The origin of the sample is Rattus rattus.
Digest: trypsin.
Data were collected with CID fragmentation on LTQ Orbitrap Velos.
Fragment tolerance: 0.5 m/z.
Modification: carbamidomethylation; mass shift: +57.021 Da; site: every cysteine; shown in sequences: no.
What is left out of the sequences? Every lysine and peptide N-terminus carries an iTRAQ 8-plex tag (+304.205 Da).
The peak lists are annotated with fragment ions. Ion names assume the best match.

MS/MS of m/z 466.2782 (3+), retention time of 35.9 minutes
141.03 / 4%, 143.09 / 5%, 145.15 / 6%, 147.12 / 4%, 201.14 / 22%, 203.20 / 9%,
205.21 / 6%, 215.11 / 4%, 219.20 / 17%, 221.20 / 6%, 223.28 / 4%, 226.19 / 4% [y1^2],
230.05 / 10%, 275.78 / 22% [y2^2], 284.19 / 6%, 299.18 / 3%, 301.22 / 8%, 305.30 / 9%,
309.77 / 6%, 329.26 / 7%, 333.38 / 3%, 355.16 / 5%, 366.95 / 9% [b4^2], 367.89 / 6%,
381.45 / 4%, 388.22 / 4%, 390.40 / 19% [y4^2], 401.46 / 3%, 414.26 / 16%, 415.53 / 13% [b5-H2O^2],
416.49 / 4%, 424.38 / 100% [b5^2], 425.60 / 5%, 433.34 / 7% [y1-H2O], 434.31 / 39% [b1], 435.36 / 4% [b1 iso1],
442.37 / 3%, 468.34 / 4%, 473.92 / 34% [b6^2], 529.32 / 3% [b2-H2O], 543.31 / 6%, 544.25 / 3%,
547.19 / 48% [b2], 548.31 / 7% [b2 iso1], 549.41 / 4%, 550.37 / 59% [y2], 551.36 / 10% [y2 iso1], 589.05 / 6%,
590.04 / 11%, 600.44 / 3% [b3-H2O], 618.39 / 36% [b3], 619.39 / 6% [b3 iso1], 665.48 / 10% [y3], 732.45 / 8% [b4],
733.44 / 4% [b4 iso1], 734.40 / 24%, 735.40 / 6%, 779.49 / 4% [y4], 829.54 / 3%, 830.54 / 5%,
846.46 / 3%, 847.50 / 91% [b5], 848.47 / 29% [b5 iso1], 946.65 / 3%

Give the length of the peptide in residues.
Residue count: 7.

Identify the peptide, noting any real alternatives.
ELANDVK, probability 99%

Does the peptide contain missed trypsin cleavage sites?
It has none.